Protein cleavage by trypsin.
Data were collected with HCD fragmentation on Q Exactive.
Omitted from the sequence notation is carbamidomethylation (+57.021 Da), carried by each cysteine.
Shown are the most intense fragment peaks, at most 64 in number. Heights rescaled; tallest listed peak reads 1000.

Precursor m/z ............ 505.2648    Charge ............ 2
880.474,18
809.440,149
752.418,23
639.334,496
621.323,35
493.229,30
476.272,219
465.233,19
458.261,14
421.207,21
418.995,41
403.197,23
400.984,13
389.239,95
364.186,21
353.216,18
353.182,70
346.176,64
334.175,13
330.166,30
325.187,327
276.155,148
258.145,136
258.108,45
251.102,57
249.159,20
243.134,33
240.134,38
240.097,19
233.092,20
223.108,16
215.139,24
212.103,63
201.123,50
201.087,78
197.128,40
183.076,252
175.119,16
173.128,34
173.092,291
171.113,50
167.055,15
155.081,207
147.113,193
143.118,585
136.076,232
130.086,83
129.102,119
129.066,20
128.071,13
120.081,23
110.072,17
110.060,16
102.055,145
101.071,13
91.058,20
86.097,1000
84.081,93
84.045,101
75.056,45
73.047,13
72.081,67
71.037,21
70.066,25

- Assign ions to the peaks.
  147.113 [y1 +K], 276.155 [y2 +E], 389.239 [y3 +L], 476.272 [y4 +S], 639.334 [y5 +Y], 752.418 [y6 +I], 809.440 [y7 +G], 880.474 [y8 +A], 201.087 [b2 +EA], 258.108 [b3 +G], 129.102 [y1-H2O], 130.086 [y1-NH3], 258.145 [y2-H2O], 458.261 [y4-H2O], 621.323 [y5-H2O], 183.076 [b2-H2O], 240.097 [b3-H2O], 353.182 [b4-H2O], 102.055 [a1], 173.092 [a2], 101.071 [int(AG-CO)], 129.066 [int(AG)], 143.118 [int(GI-CO)], 171.113 [int(GI)], 173.128 [int(SL-CO)], 201.123 [int(SL)], 215.139 [int(LE-CO)], 223.108 [int(YS-CO)], 233.092 [int(YS-H2O)], 243.134 [int(LE)], 251.102 [int(YS)], 330.166 [int(SLE)], 334.175 [int(GIY)], 346.176 [int(IYS-H2O)], 364.186 [int(IYS)], 421.207 [int(GIYS)], 493.229 [int(YSLE)], 84.045 [imm. E-H2O], 84.081 [imm. K-NH3], 86.097 [imm. L/I], 136.076 [imm. Y]

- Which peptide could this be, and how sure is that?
  EAGIYSLEK
Reliability: confident, 99%
Next best: -

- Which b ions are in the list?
  b2 and b3.

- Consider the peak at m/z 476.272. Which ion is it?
  For m/z 476.272, the assignment is y4: the last 4 residues (SLEK), charge 1+.

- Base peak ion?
  The peak at m/z 86.097 is imm. L/I: the immonium ion of leucine or isoleucine.

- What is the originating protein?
  Aminotransferase (Cthe_0363, A3DCC2, Acetivibrio thermocellus), residues 50 to 58.